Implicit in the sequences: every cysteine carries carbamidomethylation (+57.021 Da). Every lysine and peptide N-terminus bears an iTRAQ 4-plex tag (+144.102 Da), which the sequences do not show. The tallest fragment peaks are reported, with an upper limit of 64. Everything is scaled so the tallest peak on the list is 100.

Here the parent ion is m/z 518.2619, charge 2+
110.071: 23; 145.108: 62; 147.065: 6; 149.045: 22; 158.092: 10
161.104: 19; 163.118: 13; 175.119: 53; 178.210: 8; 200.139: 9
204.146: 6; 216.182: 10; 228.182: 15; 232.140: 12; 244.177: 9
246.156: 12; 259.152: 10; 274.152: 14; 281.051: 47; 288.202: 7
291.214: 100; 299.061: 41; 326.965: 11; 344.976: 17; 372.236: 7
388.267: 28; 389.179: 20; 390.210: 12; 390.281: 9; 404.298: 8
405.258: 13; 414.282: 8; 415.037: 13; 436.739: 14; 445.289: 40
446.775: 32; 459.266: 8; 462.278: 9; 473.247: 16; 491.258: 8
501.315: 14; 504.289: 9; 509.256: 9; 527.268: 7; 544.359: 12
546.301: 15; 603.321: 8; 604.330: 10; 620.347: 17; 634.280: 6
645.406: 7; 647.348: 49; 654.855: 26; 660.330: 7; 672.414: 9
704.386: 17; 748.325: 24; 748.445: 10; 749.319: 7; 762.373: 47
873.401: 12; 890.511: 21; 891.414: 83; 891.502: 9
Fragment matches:
ion	m/z
y1 +R	175.119
y2 +L	288.202
y4 +GN	459.266
y5 +S	546.301
y6 +T	647.348
y7 +D	762.373
b1 +E	274.152
b2 +D	389.179
b5 +TSG	634.280
b6 +N	748.325
y1-NH3	158.092
a1	246.156
prec-H2O 2+	509.256
tag ion	145.108
ID: EDTSGNLR
Estimated confidence: very strong
Intensity explained: 28%; Cleavages seen: 7 of 7; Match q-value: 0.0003; Organism: Mus musculus; Measured neutral mass: 1034.509 Da; Order not fixed by the main ion series: none

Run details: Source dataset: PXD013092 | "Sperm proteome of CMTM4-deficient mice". Species sampled: Mus musculus. Conditions of this sample: material: sperm; itraq mix: Cmtm4 knockout and wild type. Protein digestion was performed with trypsin. Measured on Q Exactive.